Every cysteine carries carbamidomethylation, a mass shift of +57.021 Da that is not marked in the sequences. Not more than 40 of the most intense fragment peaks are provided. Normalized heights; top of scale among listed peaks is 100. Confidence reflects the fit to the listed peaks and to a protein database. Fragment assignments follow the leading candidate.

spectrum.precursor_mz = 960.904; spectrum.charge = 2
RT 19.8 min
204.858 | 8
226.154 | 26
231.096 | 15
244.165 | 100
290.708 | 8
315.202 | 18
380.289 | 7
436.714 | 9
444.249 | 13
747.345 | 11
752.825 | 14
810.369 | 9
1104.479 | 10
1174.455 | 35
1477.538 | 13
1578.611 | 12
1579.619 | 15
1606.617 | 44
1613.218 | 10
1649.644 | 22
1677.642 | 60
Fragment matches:
244.165: y2
315.202: y3
444.249: y4
747.345: y7
1104.479: y11
752.825: y14(2+)
231.096: b2
1174.455: b11
1477.538: b14
1606.617: b15
1677.642: b16
226.154: y2-18
1578.611: a15
1649.644: a16
1579.619: a15 isotope
Top candidate: TEADEDRGQGDSSEEAPK
Certainty: 90%
Modifications: none | Cleavages seen: 7 of 17 | Protein match: Sushi domain-containing protein 5 (SUSD5, O60279) | Residues: 229-246 | Measured neutral mass: 1919.793 Da | Order not shown by the fragments: T1-E2, A3-D4, E5-R7, G8-D11, S12-E14, P17-K18

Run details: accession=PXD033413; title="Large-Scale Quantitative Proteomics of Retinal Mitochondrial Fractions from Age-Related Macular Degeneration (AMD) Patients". The sample was prepared from Homo sapiens. Sample conditions: material: retinal pigment epithelium, organelle-enriched fraction; clinical group: no AMD (Minnesota Grading System stage 1). Proteins were cut into peptides with trypsin. Acquisition instrument: Orbitrap Fusion Lumos.